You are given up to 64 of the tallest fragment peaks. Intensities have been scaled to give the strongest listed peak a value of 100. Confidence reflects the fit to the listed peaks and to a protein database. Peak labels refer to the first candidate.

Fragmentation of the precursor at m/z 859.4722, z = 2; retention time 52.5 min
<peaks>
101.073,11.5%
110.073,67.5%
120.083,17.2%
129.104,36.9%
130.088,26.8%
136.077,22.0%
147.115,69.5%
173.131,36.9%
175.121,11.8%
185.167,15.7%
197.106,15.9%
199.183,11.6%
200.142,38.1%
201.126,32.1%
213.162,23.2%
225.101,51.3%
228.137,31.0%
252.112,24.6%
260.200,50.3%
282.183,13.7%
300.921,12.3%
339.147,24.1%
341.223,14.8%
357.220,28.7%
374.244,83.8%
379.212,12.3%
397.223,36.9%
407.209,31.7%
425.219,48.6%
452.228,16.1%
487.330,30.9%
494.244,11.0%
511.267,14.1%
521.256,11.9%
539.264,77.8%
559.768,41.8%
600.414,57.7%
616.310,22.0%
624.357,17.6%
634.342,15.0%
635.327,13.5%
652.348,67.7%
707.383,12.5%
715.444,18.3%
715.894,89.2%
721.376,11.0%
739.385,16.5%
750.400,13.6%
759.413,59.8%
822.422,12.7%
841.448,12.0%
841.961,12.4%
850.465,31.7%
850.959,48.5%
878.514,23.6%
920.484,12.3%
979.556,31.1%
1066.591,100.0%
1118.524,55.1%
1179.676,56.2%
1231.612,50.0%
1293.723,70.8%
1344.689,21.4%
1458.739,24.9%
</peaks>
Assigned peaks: imm. H at 110.073, y1-H2O at 129.104, y1-NH3 at 130.088, imm. Y at 136.077, y1 at 147.115, a2 at 173.131, int SH-CO at 197.106, int NL-CO at 200.142, b2 at 201.126, int SH at 225.101, int NL at 228.137, int HN at 252.112, y2 at 260.200, int SHN at 339.147, int LLN at 341.223, y3-NH3 at 357.220, y3 at 374.244, a4 at 397.223, b4-H2O at 407.209, b4 at 425.219, int LSHN at 452.228, y4 at 487.330, a5 at 511.267, b5-H2O at 521.256, b5 at 539.264, b10++ at 559.768, y5 at 600.414, b11++ at 616.310, a6 at 624.357, b6-H2O at 634.342, b6-NH3 at 635.327, b6 at 652.348, y12-NH3++ at 707.383, y6 at 715.444, y12++ at 715.894, b7-H2O at 721.376, b7 at 739.385, y13-H2O++ at 750.400, y13++ at 759.413, b8-H2O at 822.422, precursor-H2O++ at 850.465, precursor-NH3++ at 850.959, y7 at 878.514, y8 at 979.556, y9 at 1066.591, b10 at 1118.524, y10 at 1179.676, b11 at 1231.612, y11 at 1293.723, b12 at 1344.689, b13 at 1458.739
Ranking: {"SLSHNLSTYDLLNIK": "99%"}
PTMs: none; Calculated mass: 1716.9046 Da; Precursor error: +14.7 ppm; Matched intensity: 91%; Cleavages seen: 13 of 14; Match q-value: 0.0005; From protein: Aldehyde-alcohol dehydrogenase (adhE, A0AB35G039); Order taken from the database: S1-L2

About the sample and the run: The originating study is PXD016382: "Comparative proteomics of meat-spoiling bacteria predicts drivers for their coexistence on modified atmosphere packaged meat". The sample: material: bacterial cells; medium: meat simulation medium; time: exponential growth phase. The sample was digested using trypsin. Instrument: Q Exactive HF-X; fragmentation: HCD.